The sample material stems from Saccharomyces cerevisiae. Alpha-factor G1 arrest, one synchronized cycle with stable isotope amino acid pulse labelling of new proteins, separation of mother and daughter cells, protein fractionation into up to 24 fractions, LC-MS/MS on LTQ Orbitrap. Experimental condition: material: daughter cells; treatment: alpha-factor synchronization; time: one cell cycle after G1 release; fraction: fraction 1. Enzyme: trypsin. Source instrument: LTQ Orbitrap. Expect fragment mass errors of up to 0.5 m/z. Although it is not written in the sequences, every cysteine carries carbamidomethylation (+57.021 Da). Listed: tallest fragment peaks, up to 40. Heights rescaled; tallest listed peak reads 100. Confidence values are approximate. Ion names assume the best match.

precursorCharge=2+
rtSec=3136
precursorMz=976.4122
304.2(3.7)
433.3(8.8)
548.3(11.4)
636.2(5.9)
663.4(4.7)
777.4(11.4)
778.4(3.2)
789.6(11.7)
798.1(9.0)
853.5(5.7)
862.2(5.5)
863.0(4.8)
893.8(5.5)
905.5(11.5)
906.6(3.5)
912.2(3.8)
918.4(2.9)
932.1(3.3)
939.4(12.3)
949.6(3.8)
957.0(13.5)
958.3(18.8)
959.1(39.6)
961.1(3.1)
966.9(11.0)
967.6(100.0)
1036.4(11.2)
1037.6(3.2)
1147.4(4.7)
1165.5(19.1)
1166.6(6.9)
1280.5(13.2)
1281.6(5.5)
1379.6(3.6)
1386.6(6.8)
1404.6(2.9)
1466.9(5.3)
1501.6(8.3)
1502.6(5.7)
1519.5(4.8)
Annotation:
304.2,y2
433.3,y3
548.3,y4
663.4,y5
777.4,y6
778.4,y6 13C
798.1,y13²⁺
853.5,y14-H2O²⁺
905.5,y7
906.6,y7 13C
967.6,precursor-H2O²⁺
1036.4,y8
1037.6,y8 13C
1147.4,y9-H2O
1165.5,y9
1166.6,y9 13C
1280.5,y10
1281.6,y10 13C
1379.6,y11
1386.6,b12-H2O
1404.6,b12
1501.6,b13-H2O
1519.5,b13
Putative peptide: EVEQSVDEMKNDDEER
Certainty: 0.99
Other possibilities: nothing close
Modifications: none
Chemical formula: C76H122N22O36S
Intensity explained: 63%
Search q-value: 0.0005
Protein match: Protein ZDS1 (ZDS1, P50111)
Organism: Saccharomyces cerevisiae
Order not shown by the fragments: E1-E3, Q4-S5, E15-R16